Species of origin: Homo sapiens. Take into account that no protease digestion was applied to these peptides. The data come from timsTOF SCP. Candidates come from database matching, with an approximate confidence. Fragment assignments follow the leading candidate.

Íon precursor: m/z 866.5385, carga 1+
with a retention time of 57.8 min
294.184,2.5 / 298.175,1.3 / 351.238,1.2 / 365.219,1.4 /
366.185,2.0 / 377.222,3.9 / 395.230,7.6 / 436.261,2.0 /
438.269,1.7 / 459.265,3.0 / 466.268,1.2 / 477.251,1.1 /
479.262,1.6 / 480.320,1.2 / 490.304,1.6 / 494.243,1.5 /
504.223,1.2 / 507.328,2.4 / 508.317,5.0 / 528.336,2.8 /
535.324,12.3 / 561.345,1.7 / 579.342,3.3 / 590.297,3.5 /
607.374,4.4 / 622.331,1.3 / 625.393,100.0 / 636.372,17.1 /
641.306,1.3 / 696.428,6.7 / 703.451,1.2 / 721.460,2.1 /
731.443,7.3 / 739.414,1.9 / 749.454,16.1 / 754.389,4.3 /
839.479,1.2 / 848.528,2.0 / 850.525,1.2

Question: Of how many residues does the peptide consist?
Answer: It has 9 residues.

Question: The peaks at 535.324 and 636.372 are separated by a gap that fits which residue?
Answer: The gap equals 101.048 and corresponds to threonine (T), which has a residue mass of 101.048.

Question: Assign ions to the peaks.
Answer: y5 at 528.34; y6 at 625.39; y7 at 696.43; b5 at 436.26; b6 at 535.32; b7 at 636.37; b8 at 749.45; y6-H2O at 607.37; b8-H2O at 731.44; a6 at 507.33; a8 at 721.46; precursor-H2O at 848.53; int PPV at 294.18; int PVT at 298.18; int APPV at 365.22; int PPVT at 395.23; int PPVTI at 508.32

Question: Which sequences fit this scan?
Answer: GLAPPVTIV
Confidence: 99%
Competing matches: none close

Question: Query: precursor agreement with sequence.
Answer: The calculated m/z equals 866.5346; accordingly, the error equals +4.5 ppm.

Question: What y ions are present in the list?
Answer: y5, y6 and y7.

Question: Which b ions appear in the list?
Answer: b5, b6, b7 and b8.

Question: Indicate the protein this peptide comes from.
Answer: Aryl hydrocarbon receptor nuclear translocator (ARNT, P27540), residues 604 to 612.